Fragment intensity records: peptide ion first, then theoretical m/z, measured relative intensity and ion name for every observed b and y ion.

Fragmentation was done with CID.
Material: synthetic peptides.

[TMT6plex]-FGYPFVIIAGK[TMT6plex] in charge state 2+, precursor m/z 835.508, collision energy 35
-----
MZ 376.276 INT 6 [y_1]
MZ 377.239 INT 12 [b_1]
MZ 433.297 INT 23 [y_2]
MZ 434.260 INT 32 [b_2]
MZ 504.334 INT 30 [y_3]
MZ 597.323 INT 74 [b_3]
MZ 617.418 INT 33 [y_4]
MZ 618.881 INT 9 [y_9^2]
MZ 694.376 INT 2 [b_4]
MZ 730.502 INT 28 [y_5]
MZ 829.571 INT 5 [y_6]
MZ 841.445 INT 8 [b_5]
MZ 940.513 INT 24 [b_6]
MZ 976.639 INT 5 [y_7]
MZ 1053.597 INT 23 [b_7]
MZ 1073.692 INT 100 [y_8]
MZ 1166.681 INT 17 [b_8]
MZ 1236.755 INT 5 [y_9]
MZ 1237.718 INT 14 [b_9]
MZ 1293.777 INT 12 [y_10]
MZ 1294.740 INT 13 [b_10]
-----

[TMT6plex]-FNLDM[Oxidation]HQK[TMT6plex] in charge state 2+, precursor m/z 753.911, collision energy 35
-----
MZ 376.276 INT 19 [y_1]
MZ 377.239 INT 12 [b_1]
MZ 394.718 INT 3 [y_4^2]
MZ 491.282 INT 12 [b_2]
MZ 504.334 INT 19 [y_2]
MZ 508.773 INT 1 [y_6^2]
MZ 565.795 INT 5 [y_7^2]
MZ 566.276 INT 3 [b_7^2]
MZ 604.366 INT 12 [b_3]
MZ 641.393 INT 17 [y_3]
MZ 719.393 INT 100 [b_4]
MZ 788.429 INT 46 [y_4]
MZ 866.428 INT 7 [b_5]
MZ 903.456 INT 6 [y_5]
MZ 1003.487 INT 10 [b_6]
MZ 1016.540 INT 4 [y_6]
MZ 1130.583 INT 8 [y_7]
MZ 1131.545 INT 14 [b_7]
-----

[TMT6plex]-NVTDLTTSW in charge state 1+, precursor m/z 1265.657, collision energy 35
-----
MZ 443.282 INT 10 [b_2]
MZ 544.329 INT 10 [b_3]
MZ 659.356 INT 100 [b_4]
MZ 772.440 INT 48 [b_5]
MZ 873.488 INT 50 [b_6]
MZ 974.536 INT 29 [b_7]
MZ 1061.568 INT 38 [b_8]
-----

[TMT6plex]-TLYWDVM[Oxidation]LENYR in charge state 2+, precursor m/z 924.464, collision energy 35
-----
MZ 331.218 INT 19 [b_1]
MZ 444.302 INT 25 [b_2]
MZ 452.225 INT 19 [y_3]
MZ 581.268 INT 6 [y_4]
MZ 607.365 INT 44 [b_3]
MZ 694.352 INT 12 [y_5]
MZ 793.445 INT 19 [b_4]
MZ 841.387 INT 6 [y_6]
MZ 908.472 INT 100 [b_5]
MZ 940.456 INT 44 [y_7]
MZ 1007.540 INT 25 [b_6]
MZ 1055.483 INT 12 [y_8]
MZ 1154.575 INT 6 [b_7]
MZ 1241.562 INT 19 [y_9]
MZ 1396.702 INT 12 [b_9]
MZ 1404.625 INT 12 [y_10]
MZ 1517.709 INT 6 [y_11]
-----

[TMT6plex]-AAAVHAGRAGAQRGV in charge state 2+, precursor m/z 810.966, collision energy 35
-----
MZ 301.207 INT 12 [b_1]
MZ 372.244 INT 18 [b_2]
MZ 443.282 INT 37 [b_3]
MZ 471.765 INT 1 [y_10^2]
MZ 482.288 INT 3 [b_8^2]
MZ 530.305 INT 2 [y_5]
MZ 540.294 INT 2 [y_11^2]
MZ 542.350 INT 36 [b_4]
MZ 581.836 INT 4 [b_11^2]
MZ 587.326 INT 9 [y_6]
MZ 589.829 INT 4 [y_12^2]
MZ 625.347 INT 5 [y_13^2]
MZ 645.865 INT 10 [b_12^2]
MZ 658.363 INT 22 [y_7]
MZ 660.866 INT 9 [y_14^2]
MZ 679.409 INT 29 [b_5]
MZ 723.916 INT 61 [b_13^2]
MZ 750.446 INT 18 [b_6]
MZ 752.426 INT 100 [b_14^2]
MZ 871.486 INT 6 [y_9]
MZ 942.523 INT 8 [y_10]
MZ 963.569 INT 16 [b_8]
MZ 1034.606 INT 7 [b_9]
MZ 1079.582 INT 11 [y_11]
MZ 1091.627 INT 3 [b_10]
MZ 1162.664 INT 10 [b_11]
MZ 1178.650 INT 3 [y_12]
MZ 1249.687 INT 3 [y_13]
MZ 1290.723 INT 5 [b_12]
MZ 1320.724 INT 2 [y_14]
MZ 1446.824 INT 9 [b_13]
-----

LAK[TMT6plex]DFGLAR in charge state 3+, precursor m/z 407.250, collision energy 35
-----
MZ 175.119 INT 14 [y_1]
MZ 185.128 INT 14 [b_2]
MZ 208.634 INT 1 [y_4^2]
MZ 246.156 INT 7 [y_2]
MZ 271.697 INT 27 [b_3^2]
MZ 282.169 INT 4 [y_5^2]
MZ 329.210 INT 39 [b_4^2]
MZ 339.682 INT 2 [y_6^2]
MZ 359.240 INT 13 [y_3]
MZ 402.744 INT 3 [b_5^2]
MZ 416.262 INT 100 [y_4]
MZ 431.255 INT 8 [b_6^2]
MZ 487.797 INT 5 [b_7^2]
MZ 518.311 INT 72 [y_7^2]
MZ 523.316 INT 12 [b_8^2]
MZ 542.386 INT 11 [b_3]
MZ 553.830 INT 23 [y_8^2]
MZ 563.330 INT 27 [y_5]
MZ 657.413 INT 5 [b_4]
MZ 678.357 INT 13 [y_6]
-----

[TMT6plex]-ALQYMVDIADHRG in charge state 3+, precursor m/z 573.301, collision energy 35
-----
MZ 185.103 INT 3 [y_3^2]
MZ 232.140 INT 2 [y_2]
MZ 242.617 INT 1 [y_4^2]
MZ 278.135 INT 4 [y_5^2]
MZ 301.207 INT 2 [b_1]
MZ 334.677 INT 15 [y_6^2]
MZ 369.199 INT 56 [y_3]
MZ 392.191 INT 14 [y_7^2]
MZ 414.291 INT 4 [b_2]
MZ 441.725 INT 20 [y_8^2]
MZ 484.226 INT 29 [y_4]
MZ 507.245 INT 24 [y_9^2]
MZ 542.350 INT 52 [b_3]
MZ 555.263 INT 77 [y_5]
MZ 588.777 INT 3 [y_10^2]
MZ 668.347 INT 27 [y_6]
MZ 705.413 INT 100 [b_4]
MZ 709.348 INT 1 [y_12^2]
MZ 743.882 INT 4 [b_11^2]
MZ 783.374 INT 73 [y_7]
MZ 836.454 INT 53 [b_5]
MZ 882.443 INT 30 [y_8]
MZ 935.522 INT 12 [b_6]
MZ 1013.483 INT 3 [y_9]
MZ 1050.549 INT 32 [b_7]
MZ 1163.633 INT 1 [b_8]
MZ 1176.547 INT 1 [y_10]
MZ 1349.697 INT 2 [b_10]
-----

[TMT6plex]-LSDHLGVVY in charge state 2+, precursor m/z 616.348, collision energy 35
-----
MZ 281.150 INT 2 [y_2]
MZ 341.690 INT 5 [b_4^2]
MZ 398.232 INT 7 [b_5^2]
MZ 426.742 INT 42 [b_6^2]
MZ 476.277 INT 100 [b_7^2]
MZ 525.811 INT 83 [b_8^2]
MZ 545.313 INT 5 [b_3]
MZ 550.324 INT 3 [y_5]
MZ 682.372 INT 9 [b_4]
MZ 687.382 INT 2 [y_6]
MZ 795.456 INT 5 [b_5]
MZ 852.478 INT 2 [b_6]
MZ 951.546 INT 4 [b_7]
-----

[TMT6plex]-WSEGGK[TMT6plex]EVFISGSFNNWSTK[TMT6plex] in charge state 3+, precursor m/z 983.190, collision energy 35
-----
MZ 376.276 INT 38 [y_1]
MZ 416.250 INT 12 [b_1]
MZ 477.323 INT 17 [y_2]
MZ 489.764 INT 4 [y_6^2]
MZ 503.282 INT 8 [b_2]
MZ 552.316 INT 12 [b_6^2]
MZ 563.298 INT 4 [y_7^2]
MZ 564.355 INT 46 [y_3]
MZ 616.837 INT 38 [b_7^2]
MZ 632.324 INT 25 [b_3]
MZ 666.372 INT 75 [b_8^2]
MZ 678.841 INT 4 [y_10^2]
MZ 689.346 INT 17 [b_4]
MZ 735.383 INT 8 [y_11^2]
MZ 739.906 INT 88 [b_9^2]
MZ 746.367 INT 12 [b_5]
MZ 750.435 INT 38 [y_4]
MZ 796.448 INT 100 [b_10^2]
MZ 808.917 INT 17 [y_12^2]
MZ 839.964 INT 62 [b_11^2]
MZ 858.451 INT 4 [y_13^2]
MZ 864.478 INT 25 [y_5]
MZ 868.475 INT 46 [b_12^2]
MZ 911.991 INT 25 [b_13^2]
MZ 922.973 INT 8 [y_14^2]
MZ 1042.546 INT 42 [b_15^2]
MZ 1099.568 INT 54 [b_16^2]
MZ 1101.602 INT 8 [y_15^2]
MZ 1103.625 INT 17 [b_6]
MZ 1125.589 INT 17 [y_7]
MZ 1130.112 INT 12 [y_16^2]
MZ 1158.623 INT 33 [y_17^2]
MZ 1192.607 INT 33 [b_17^2]
MZ 1212.621 INT 17 [y_8]
MZ 1223.144 INT 8 [y_18^2]
MZ 1232.668 INT 8 [b_7]
MZ 1236.123 INT 8 [b_18^2]
MZ 1266.660 INT 33 [y_19^2]
MZ 1269.642 INT 29 [y_9]
MZ 1331.736 INT 12 [b_8]
MZ 1356.675 INT 46 [y_10]
MZ 1469.759 INT 12 [y_11]
MZ 1478.804 INT 8 [b_9]
MZ 1591.888 INT 12 [b_10]
MZ 1616.827 INT 8 [y_12]
MZ 1715.895 INT 4 [y_13]
MZ 1735.942 INT 8 [b_12]
-----

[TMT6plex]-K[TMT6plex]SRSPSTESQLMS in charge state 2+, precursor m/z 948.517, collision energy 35
-----
MZ 587.428 INT 10 [b_1]
MZ 666.388 INT 16 [b_8^2]
MZ 709.904 INT 10 [b_9^2]
MZ 773.933 INT 74 [b_10^2]
MZ 830.561 INT 94 [b_3]
MZ 882.387 INT 13 [y_8]
MZ 895.995 INT 100 [b_12^2]
MZ 1309.605 INT 6 [y_12]
-----

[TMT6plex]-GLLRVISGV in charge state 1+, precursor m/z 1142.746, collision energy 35
-----
MZ 400.276 INT 19 [b_2]
MZ 513.360 INT 24 [b_3]
MZ 630.393 INT 9 [y_6]
MZ 669.461 INT 46 [b_4]
MZ 743.477 INT 7 [y_7]
MZ 768.529 INT 17 [b_5]
MZ 856.561 INT 6 [y_8]
MZ 881.613 INT 16 [b_6]
MZ 968.645 INT 30 [b_7]
MZ 1025.667 INT 100 [b_8]
-----